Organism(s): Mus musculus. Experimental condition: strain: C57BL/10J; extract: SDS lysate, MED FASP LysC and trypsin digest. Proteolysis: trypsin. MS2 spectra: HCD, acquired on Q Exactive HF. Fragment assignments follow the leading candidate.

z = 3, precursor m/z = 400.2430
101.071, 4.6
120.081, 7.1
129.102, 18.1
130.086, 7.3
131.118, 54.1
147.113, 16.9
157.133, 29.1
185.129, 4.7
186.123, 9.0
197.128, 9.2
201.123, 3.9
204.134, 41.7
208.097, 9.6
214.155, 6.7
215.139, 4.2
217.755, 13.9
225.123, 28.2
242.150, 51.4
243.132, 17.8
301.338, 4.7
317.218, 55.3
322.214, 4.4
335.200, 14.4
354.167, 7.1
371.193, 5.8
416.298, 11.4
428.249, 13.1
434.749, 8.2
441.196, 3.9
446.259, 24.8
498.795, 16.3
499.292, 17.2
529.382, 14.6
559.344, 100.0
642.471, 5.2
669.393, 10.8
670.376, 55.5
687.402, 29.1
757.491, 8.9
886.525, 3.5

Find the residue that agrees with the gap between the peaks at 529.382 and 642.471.
Difference 113.089, in line with leucine or isoleucine (L/I) (residue mass 113.084).

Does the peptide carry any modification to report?
None.

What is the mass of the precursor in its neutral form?
1197.707 Da, which is the difference m/z − 1.00728 multiplied by 3.

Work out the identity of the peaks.
y1 +K 147.113
y3 +LR 416.298
y4 +L 529.382
y5 +I 642.471
y6 +D 757.491
b2 +AL 185.129
y1-H2O 129.102
y1-NH3 130.086
y8-H2O++ 498.795
y8-NH3++ 499.292
a2 157.133
imm Q 101.071

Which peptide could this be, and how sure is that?
ALQEDILLRK (99%)

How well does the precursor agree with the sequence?
Theory gives m/z 400.2433; the error is then -0.8 ppm.